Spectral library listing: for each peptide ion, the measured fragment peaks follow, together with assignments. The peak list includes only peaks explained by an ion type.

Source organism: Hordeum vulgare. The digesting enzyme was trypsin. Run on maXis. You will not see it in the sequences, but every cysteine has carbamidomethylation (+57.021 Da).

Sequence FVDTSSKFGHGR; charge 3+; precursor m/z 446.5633
287.150 7 y5^2
351.202 8 y6^2
352.175 7 y3-17
369.206 20 y3
426.224 67 y4
546.272 7 y10^2
573.292 100 y5
701.393 23 y6
788.422 25 y7
875.450 19 y8
Probability: 99%

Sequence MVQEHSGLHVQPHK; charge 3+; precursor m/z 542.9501
266.164 13 y2-18
284.174 18 y2
359.178 29 b3
363.218 27 y3-18
373.210 21 y6^2
381.228 100 y3
395.207 10 int HSGL
466.246 17 y12^3
488.221 12 b4
492.261 25 y4-17
499.267 19 y13^3
501.782 18 y9^2
509.286 24 y4
510.248 20 b9^2
536.945 30 prec-18^3
561.304 21 y10-18^2
570.313 59 y10^2
608.357 47 y5
625.826 31 y11-18^2
634.833 41 y11^2
689.854 95 y12-18^2
698.865 57 y12^2
740.869 12 b13^2
745.412 21 y6
748.398 28 y13^2
882.421 17 b8
1002.557 15 y9
Probability: 99%